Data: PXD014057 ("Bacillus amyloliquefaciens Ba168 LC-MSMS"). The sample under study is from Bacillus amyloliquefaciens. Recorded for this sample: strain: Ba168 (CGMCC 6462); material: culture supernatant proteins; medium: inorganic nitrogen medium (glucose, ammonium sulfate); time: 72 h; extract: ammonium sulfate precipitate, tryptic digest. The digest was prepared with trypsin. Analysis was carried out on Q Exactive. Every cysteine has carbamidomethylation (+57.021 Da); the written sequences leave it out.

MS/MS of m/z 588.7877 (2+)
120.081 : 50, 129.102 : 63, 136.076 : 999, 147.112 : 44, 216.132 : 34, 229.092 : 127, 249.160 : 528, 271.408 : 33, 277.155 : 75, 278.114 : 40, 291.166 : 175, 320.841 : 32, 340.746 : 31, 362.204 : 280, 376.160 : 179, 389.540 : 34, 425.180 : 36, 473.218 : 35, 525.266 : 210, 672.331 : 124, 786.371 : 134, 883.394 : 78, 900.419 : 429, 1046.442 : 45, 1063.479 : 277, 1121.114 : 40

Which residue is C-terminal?
K = lysine.

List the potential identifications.
IYNNFYAGSK
Posterior probability: 99%

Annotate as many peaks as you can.
* 120.081 = imm(F)
* 129.102 = y1-H2O
* 136.076 = imm(Y)
* 147.112 = y1
* 216.132 = y2-H2O
* 229.092 = internal NN
* 249.160 = a2
* 277.155 = b2
* 278.114 = internal YN
* 291.166 = y3
* 362.204 = y4
* 376.160 = internal NNF
* 425.180 = internal NFY
* 525.266 = y5
* 672.331 = y6
* 786.371 = y7
* 883.394 = y8-NH3
* 900.419 = y8
* 1046.442 = y9-NH3
* 1063.479 = y9

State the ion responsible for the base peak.
m/z 136.076 represents imm(Y), namely the immonium ion of tyrosine.